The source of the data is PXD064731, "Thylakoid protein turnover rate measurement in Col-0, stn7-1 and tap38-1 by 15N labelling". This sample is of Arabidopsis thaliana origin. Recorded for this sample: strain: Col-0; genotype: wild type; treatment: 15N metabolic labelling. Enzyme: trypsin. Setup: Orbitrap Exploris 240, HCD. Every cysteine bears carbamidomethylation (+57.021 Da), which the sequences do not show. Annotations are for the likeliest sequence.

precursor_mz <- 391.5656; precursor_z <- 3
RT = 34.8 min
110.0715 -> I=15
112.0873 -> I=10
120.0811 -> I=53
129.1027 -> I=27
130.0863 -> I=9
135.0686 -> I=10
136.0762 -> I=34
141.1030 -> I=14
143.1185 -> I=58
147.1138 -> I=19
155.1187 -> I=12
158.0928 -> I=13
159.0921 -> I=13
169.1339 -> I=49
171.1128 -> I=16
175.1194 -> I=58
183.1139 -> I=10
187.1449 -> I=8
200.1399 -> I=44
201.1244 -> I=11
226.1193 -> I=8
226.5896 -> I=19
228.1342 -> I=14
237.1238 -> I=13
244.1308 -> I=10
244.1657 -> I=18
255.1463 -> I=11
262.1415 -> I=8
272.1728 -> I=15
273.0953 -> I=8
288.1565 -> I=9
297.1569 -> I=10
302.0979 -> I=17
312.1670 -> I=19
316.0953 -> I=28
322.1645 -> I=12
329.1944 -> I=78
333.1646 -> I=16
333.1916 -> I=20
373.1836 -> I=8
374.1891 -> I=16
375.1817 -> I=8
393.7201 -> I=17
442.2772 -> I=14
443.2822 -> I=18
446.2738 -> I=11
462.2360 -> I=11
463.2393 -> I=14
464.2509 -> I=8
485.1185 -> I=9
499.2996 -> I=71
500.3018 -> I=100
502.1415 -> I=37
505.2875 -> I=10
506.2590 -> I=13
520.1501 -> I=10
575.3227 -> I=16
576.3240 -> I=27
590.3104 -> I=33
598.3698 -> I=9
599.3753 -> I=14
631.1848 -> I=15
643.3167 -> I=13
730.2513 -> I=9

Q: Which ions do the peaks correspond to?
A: 112.0873 = imm(R-NH3); 120.0811 = imm(F); 158.0928 = y1-NH3; 175.1194 = y1; 226.1193 = b2-H2O; 228.1342 = int(AVG); 244.1308 = b2; 255.1463 = y2-NH3; 272.1728 = y2; 312.1670 = y3-NH3; 329.1944 = y3; 373.1836 = b3-H2O; 442.2772 = y4; 499.2996 = y5; 575.3227 = b5; 598.3698 = y6

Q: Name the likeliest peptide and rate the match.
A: DKFIAVGLGPR
Estimated probability: 99%
Other candidates: none

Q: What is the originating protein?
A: Thylakoid lumenal 29 kDa protein, chloroplastic (TL29, P82281), residues 257 to 267 (other genes whose proteins hold it: 2).

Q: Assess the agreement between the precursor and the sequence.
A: Error in ppm: +3.1 (calculated m/z 391.5644).

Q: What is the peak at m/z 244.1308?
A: m/z: 244.1308 | Ion: b2 | Description: the first 2 residues (DK), charge 1+

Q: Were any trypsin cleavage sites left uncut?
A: n = 1; after K2.